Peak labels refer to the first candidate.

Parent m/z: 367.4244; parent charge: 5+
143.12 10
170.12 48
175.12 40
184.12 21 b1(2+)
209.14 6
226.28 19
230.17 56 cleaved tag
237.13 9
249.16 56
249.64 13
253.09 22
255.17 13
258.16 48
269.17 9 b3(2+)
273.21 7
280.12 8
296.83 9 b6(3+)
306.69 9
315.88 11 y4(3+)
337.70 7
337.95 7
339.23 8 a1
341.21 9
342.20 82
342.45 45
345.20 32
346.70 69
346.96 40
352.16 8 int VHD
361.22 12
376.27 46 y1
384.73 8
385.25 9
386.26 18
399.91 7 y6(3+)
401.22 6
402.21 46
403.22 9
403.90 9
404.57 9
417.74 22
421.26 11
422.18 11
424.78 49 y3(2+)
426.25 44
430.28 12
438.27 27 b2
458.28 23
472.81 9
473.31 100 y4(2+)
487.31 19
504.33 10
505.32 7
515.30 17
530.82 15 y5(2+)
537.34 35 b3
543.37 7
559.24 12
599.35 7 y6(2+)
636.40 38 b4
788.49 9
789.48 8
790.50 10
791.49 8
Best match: (tmt)-HAVVHDPDK(tmt)K(tmt)
Conf.: 99%
Elemental formula: C74[13C]12H140N19[15N]3O21 | Calculated mass: 1832.0877 Da | Precursor error: -1.1 ppm | Cleavages seen: 8 of 9 | Protein match: Transcription factor IIIA (GTF3A, Q92664) | Location: 297-306 | Organism: Homo sapiens | Residues whose order the peaks leave open: D8-K9

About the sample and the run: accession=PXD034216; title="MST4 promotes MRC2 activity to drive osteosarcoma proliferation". Sample from Homo sapiens. Recorded for this sample: strain: SaOS-2; material: osteosarcoma cells; tmt mix: MST4 overexpression and empty vector control, three replicates each. enzyme=trypsin. Instrument = Orbitrap Fusion; fragmentation = HCD.